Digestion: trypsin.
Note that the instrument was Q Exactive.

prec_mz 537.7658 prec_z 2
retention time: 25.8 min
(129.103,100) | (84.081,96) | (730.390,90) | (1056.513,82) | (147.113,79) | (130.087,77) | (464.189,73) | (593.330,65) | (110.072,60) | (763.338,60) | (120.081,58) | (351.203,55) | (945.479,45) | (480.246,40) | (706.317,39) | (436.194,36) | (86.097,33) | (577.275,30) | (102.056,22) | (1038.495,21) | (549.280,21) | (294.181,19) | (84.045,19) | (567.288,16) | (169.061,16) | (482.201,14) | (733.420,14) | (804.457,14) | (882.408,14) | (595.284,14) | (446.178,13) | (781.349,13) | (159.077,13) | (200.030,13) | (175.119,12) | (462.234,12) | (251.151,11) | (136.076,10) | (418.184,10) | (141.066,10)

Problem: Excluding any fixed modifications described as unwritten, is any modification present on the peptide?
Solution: No.

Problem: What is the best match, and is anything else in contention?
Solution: {"EGGTHLEGFK": "very high"}

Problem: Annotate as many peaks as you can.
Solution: 84.045 = immonium E-H2O, 84.081 = immonium K-NH3, 86.097 = immonium L/I, 102.056 = a1, 110.072 = immonium H, 120.081 = immonium F, 129.103 = y1-H2O, 130.087 = y1-NH3, 147.113 = y1, 159.077 = a2, 169.061 = b2-H2O, 251.151 = internal-HL, 294.181 = y2, 351.203 = y3, 462.234 = y4-H2O, 464.189 = b5-H2O, 480.246 = y4, 482.201 = b5, 567.288 = a6, 577.275 = b6-H2O, 593.330 = y5, 595.284 = b6, 706.317 = b7-H2O, 730.390 = y6, 763.338 = b8-H2O, 781.349 = b8, 945.479 = y9